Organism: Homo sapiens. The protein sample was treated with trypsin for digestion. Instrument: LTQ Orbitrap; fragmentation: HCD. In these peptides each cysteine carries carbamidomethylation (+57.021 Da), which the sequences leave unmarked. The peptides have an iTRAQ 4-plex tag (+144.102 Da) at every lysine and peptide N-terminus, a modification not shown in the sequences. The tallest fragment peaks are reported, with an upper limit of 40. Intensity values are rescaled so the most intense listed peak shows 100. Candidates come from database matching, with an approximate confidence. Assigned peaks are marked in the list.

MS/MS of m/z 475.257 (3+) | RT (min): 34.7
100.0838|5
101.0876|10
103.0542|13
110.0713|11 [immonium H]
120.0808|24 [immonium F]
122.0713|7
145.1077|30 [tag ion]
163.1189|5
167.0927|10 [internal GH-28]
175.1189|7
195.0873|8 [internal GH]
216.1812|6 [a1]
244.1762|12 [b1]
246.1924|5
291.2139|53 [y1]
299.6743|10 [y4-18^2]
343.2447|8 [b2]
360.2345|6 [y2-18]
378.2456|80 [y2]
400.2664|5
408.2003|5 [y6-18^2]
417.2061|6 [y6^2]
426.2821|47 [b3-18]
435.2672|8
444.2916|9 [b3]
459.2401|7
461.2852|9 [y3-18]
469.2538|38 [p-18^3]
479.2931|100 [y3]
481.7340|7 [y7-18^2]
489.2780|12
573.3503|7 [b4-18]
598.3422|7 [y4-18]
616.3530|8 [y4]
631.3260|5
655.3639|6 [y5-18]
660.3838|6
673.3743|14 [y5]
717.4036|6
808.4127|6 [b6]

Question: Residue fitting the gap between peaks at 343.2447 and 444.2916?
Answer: It works out to 101.0469, which fits threonine (T) (residue mass 101.0477).

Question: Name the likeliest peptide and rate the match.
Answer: VVTFCGHTSK
Conf.: near certain